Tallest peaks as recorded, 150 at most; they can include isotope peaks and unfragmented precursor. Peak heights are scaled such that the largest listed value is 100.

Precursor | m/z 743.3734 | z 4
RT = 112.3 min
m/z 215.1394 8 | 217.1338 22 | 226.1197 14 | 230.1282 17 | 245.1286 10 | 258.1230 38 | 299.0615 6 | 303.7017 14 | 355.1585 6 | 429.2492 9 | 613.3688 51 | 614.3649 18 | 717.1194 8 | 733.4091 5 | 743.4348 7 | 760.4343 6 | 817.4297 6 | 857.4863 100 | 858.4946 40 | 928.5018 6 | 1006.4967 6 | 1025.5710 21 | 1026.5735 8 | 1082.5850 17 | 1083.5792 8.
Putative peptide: AWVTNIEDTHYVMGSALGPAPFPEIVR (prob. 0.60)
Precursor neutral mass: 2969.464 Da
Fragment annotation: 857.4863 y7, 613.3688 y5, 858.4946 y7 13C, 258.1230 b2, 217.1338 internal-PF-CO, 1025.5710 y9, 230.1282 a2, 1082.5850 y10, 226.1197 internal-GPA, 245.1286 internal-PF, 429.2492 y7++, 1083.5792 y10 13C, 1026.5735 y9 13C, 760.4343 y6

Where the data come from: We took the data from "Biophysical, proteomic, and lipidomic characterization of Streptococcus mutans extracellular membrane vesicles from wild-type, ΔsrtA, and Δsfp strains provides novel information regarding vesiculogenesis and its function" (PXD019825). Taxonomy: Streptococcus mutans serotype C. Experimental condition: material: cytoplasmic membrane; medium: Terleckyj defined medium; genotype: srtA deletion. Cleaved with trypsin. The instrument was Q Exactive HF.